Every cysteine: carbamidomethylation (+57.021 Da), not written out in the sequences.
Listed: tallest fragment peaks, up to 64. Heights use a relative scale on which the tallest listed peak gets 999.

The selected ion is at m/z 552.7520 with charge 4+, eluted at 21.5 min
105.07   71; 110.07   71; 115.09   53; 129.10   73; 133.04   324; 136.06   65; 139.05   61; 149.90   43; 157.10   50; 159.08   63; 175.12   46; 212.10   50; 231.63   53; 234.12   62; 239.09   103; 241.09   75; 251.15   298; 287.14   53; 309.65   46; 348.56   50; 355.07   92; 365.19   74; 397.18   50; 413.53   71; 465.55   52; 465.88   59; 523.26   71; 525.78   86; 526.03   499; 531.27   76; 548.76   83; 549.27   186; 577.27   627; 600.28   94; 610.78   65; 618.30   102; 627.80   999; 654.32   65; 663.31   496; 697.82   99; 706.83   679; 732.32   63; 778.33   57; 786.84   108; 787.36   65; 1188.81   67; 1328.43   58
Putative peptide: LHGGPSSCSATGTNRSDQYGR
Conf.: 0.99
Modified residues: only the fixed ones | Molecular formula: C87H138N32O34S | Monoisotopic mass: 2206.9774 Da | Explained intensity: 69% | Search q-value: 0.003 | Protein: Protease 1 (P15636) | Residues: 414-434 | Species: Achromobacter lyticus | Observed mass: 2206.979 Da | Specificity: one end was not made by the enzyme
Fragment annotation:
105.07   71 [?]; 110.07   71 [Imm-H]; 115.09   53 [?]; 129.10   73 [?]; 133.04   324 [Imm-C(cam)]; 136.06   65 [?]; 139.05   61 [?]; 149.90   43 [?]; 157.10   50 [?]; 159.08   63 [internal SA]; 175.12   46 [y1]; 212.10   50 [internal GGP]; 231.63   53 [b5^2]; 234.12   62 [?]; 239.09   103 [?]; 241.09   75 [?]; 251.15   298 [b2]; 287.14   53 [?]; 309.65   46 [b7-H2O^2]; 348.56   50 [?]; 355.07   92 [?]; 365.19   74 [b4]; 397.18   50 [?]; 413.53   71 [?]; 465.55   52 [?]; 465.88   59 [?]; 523.26   71 [y4]; 525.78   86 [?]; 526.03   499 [?]; 531.27   76 [b6-H2O]; 548.76   83 [y9^2]; 549.27   186 [b6]; 577.27   627 [y10^2]; 600.28   94 [?]; 610.78   65 [?]; 618.30   102 [b7-H2O]; 627.80   999 [y11^2]; 654.32   65 [y12-H2O^2]; 663.31   496 [y12^2]; 697.82   99 [y13-H2O^2]; 706.83   679 [y13^2]; 732.32   63 [?]; 778.33   57 [b8-H2O]; 786.84   108 [y14^2]; 787.36   65 [?]; 1188.81   67 [?]; 1328.43   58 [?]

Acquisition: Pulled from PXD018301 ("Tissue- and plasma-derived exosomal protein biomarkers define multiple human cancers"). The study covers Homo sapiens and Mus musculus. The sample was digested using trypsin. For these spectra the fragmentation method was HCD.